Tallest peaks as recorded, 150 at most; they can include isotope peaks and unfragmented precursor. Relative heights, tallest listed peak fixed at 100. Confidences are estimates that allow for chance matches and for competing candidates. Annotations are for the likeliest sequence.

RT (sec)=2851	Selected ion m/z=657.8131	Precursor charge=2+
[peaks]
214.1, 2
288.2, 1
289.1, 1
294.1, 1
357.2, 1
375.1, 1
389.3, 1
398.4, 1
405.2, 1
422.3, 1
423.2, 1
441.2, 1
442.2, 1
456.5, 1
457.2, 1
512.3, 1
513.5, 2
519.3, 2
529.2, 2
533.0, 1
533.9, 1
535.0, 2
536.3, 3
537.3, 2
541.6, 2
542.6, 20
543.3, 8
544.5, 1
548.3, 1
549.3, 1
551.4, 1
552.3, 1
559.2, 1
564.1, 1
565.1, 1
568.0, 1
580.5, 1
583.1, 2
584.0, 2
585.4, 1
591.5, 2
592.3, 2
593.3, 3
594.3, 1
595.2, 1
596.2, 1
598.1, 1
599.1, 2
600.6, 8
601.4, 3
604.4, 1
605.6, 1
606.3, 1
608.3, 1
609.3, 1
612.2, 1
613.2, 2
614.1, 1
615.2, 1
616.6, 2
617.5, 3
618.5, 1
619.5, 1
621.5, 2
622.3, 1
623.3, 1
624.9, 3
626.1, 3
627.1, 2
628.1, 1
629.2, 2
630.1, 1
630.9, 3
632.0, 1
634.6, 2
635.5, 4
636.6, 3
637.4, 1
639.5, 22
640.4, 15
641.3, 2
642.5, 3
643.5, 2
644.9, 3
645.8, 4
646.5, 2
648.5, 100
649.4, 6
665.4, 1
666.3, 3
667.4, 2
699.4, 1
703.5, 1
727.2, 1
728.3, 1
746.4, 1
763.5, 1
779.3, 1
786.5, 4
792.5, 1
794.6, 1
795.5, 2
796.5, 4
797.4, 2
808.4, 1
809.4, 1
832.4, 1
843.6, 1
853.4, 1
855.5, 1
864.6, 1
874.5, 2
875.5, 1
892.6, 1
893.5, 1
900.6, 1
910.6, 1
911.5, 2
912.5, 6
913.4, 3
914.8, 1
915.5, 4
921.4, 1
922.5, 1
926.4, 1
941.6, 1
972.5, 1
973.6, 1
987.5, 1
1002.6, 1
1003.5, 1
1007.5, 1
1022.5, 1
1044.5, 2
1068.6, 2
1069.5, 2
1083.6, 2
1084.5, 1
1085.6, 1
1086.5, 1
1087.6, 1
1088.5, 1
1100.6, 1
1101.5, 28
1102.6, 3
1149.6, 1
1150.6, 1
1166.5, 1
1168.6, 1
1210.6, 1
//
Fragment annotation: {"786.5": "y6+", "915.5": "y7+ +E", "1101.5": "y9+ +GE", "214.1": "b2+ +NV", "529.2": "b5+ +GEE", "1083.6": "y9-H2O+", "542.6": "y9-H2O++", "648.5": "prec-H2O++", "1084.5": "y9-H2O+ isotope", "1102.6": "y9+ isotope"}
Potential peptides:
1. NVGEESFYLEK: 0.99
Modified residues: none | Intensity explained: 40% | Bonds covered: 3 of 10 | Organism: Clostridioides difficile | Neutral mass: 1313.612 Da

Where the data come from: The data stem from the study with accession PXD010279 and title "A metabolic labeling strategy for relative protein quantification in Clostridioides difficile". Species sampled: Clostridioides difficile 630. The digestion used trypsin. Spectra from LTQ Orbitrap Velos, fragmentation method CID. MS2 resolution: low (0.5 m/z tolerance).